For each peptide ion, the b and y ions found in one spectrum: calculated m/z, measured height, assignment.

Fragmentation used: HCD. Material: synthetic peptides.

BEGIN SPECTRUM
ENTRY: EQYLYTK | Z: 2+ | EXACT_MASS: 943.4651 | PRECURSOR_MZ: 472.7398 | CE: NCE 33
Ion m/z	height [%]	Ion
147.11	61	y1
248.16	85	y2
258.11	10	b2
411.22	100	y3
421.17	2	b3
524.31	41	y4
687.37	52	y5
815.43	2	y6
END SPECTRUM

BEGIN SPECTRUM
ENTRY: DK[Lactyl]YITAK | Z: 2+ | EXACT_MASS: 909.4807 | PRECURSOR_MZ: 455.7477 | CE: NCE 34
Ion m/z	height [%]	Ion
147.11	64	y1
218.15	56	y2
298.18	4	y5(2+)
316.15	63	b2
319.20	100	y3
432.28	35	y4
479.21	22	b3
595.34	99	y5
END SPECTRUM

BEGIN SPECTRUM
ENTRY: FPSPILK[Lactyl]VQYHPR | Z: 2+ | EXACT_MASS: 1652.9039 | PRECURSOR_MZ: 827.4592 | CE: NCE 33
Ion m/z	height [%]	Ion
175.12	19	y1
245.13	39	b2
272.17	56	y2
332.16	23	b3
400.21	3	y6(2+)
409.23	25	y3
428.25	2	b7(2+)
429.21	6	b4
500.27	3	y7(2+)
542.30	6	b5
556.81	12	y8(2+)
572.29	18	y4
655.38	6	b6
661.88	64	y10(2+)
700.35	48	y5
705.40	12	y11(2+)
753.92	17	y12(2+)
799.42	79	y6
855.50	4	b7
999.54	90	y7
1112.62	100	y8
1225.71	23	y9
1322.76	95	y10
1382.75	5	b11
1409.79	83	y11
1506.84	6	y12
END SPECTRUM

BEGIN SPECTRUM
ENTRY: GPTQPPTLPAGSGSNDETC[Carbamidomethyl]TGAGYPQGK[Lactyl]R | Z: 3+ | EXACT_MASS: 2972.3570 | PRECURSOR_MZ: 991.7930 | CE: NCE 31
Ion m/z	height [%]	Ion
155.08	5	b2
175.12	11	y1
256.13	5	b3
329.19	22	y5(2+)
375.24	1	y2
384.19	18	b4
410.72	1	y6(2+)
432.26	13	y3
481.24	3	b5
560.32	5	y4
657.37	100	y5
679.34	5	b7
792.43	34	b8
820.43	16	y6
877.45	42	y7
889.48	1	b9
948.49	16	y8
960.51	3	b10
1005.51	35	y9
1017.54	2	b11
1104.57	1	b12
1106.56	11	y10
1161.59	1	b13
1606.73	3	b17
1707.78	1	b18
END SPECTRUM

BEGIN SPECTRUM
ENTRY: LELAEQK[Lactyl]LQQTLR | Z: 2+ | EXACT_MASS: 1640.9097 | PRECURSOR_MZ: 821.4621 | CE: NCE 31
Ion m/z	height [%]	Ion
175.12	23	y1
243.13	100	b2
288.20	21	y2
356.22	37	b3
379.73	1	y6(2+)
389.25	20	y3
427.26	10	b4
479.79	2	y7(2+)
517.31	17	y4
543.82	2	y8(2+)
556.30	7	b5
608.34	1	y9(2+)
643.86	1	y10(2+)
645.37	35	y5
684.36	2	b6
700.40	3	y11(2+)
734.41	1	b12(2+)
758.45	44	y6
884.47	8	b7
958.57	26	y7
1086.63	32	y8
1215.67	38	y9
1286.71	29	y10
1354.72	1	b11
1399.79	8	y11
1528.83	1	y12
END SPECTRUM